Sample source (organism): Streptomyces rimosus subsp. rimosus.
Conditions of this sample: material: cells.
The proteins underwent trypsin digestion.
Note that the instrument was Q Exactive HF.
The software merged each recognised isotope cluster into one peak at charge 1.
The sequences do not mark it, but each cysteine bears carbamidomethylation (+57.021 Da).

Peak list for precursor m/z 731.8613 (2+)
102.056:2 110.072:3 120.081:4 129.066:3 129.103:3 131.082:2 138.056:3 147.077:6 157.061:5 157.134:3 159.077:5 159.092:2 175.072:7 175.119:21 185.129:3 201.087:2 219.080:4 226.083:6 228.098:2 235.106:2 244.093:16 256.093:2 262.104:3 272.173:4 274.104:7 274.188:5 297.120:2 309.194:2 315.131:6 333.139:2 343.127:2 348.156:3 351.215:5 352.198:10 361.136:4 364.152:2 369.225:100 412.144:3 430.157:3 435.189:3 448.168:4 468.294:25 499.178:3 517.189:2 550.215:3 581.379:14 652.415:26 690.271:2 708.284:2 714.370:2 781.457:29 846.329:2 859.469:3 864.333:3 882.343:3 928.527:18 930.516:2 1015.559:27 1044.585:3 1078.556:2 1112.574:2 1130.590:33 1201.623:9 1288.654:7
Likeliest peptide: SSSADSFEAIVPPR (prob. 0.99)
Theoretical neutral mass: 1461.7100 Da
Precursor error: -1.3 ppm
Explained intensity: 87%
Cleavages seen: 12 of 13
Protein's organism: Streptomyces rimosus
Order not shown by the fragments: none
Fragment assignments: {"y1": 175.119, "y2": 272.173, "y3": 369.225, "y4": 468.294, "y5": 581.379, "y6": 652.415, "y7": 781.457, "y8": 928.527, "y9": 1015.559, "y10": 1130.590, "y11": 1201.623, "y12": 1288.654, "b2": 175.072, "b3": 262.104, "b4": 333.139, "b5": 448.168, "b9": 882.343, "y3-H2O": 351.215, "y3-NH3": 352.198, "y10-H2O": 1112.574, "b2-H2O": 157.061, "b3-H2O": 244.093, "b4-H2O": 315.131, "b5-H2O": 430.157, "b6-H2O": 517.189, "b9-H2O": 864.333, "a2": 147.077, "SA-CO internal": 131.082, "AI-CO internal": 157.134, "SA internal": 159.077, "AI internal": 185.129, "EA internal": 201.087, "SF internal": 235.106, "SAD-H2O internal": 256.093, "SAD internal": 274.104, "FEA internal": 348.156, "SSAD internal": 361.136, "SFE internal": 364.152, "SFEA internal": 435.189, "immonium E": 102.056, "immonium F": 120.081}